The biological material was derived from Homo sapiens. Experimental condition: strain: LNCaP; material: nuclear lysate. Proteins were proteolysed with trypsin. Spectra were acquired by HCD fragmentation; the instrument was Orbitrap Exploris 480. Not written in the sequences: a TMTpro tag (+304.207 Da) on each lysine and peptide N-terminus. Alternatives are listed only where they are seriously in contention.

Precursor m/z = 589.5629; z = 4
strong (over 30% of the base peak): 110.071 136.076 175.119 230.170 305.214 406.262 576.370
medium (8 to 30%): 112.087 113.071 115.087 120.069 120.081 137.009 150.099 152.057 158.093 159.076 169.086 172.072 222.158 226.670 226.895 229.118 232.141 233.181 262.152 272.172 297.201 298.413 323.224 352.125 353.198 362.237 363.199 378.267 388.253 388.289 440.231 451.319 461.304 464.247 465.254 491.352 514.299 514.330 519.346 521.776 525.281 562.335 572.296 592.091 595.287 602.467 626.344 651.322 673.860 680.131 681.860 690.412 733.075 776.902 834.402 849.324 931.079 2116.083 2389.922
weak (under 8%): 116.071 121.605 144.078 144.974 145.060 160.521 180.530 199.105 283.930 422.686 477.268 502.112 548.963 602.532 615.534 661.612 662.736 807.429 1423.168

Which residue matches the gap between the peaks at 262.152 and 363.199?
The gap amounts to 101.047; the matching residue is threonine (T) at residue mass 101.048.

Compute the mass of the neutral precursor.
Take the m/z, subtract 1.00728, multiply what remains by 4, and you get 2354.222 Da.

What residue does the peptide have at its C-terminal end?
It is arginine (R).

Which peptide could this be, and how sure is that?
TIGNNGDQSHKMTTSR
Conf.: near certain

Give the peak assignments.
110.071 imm(H), 112.087 imm(R-NH3), 158.093 y1-NH3, 175.119 y1, 262.152 y2, 305.214 tag ion, 363.199 y3, 378.267 a1, 406.262 b1, 464.247 y4, 491.352 a2, 514.299 y6^2+, 519.346 b2, 576.370 b3, 595.287 y5, 626.344 y8^2+, 681.860 y9-NH3^2+, 690.412 b4

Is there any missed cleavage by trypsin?
1 (after K11).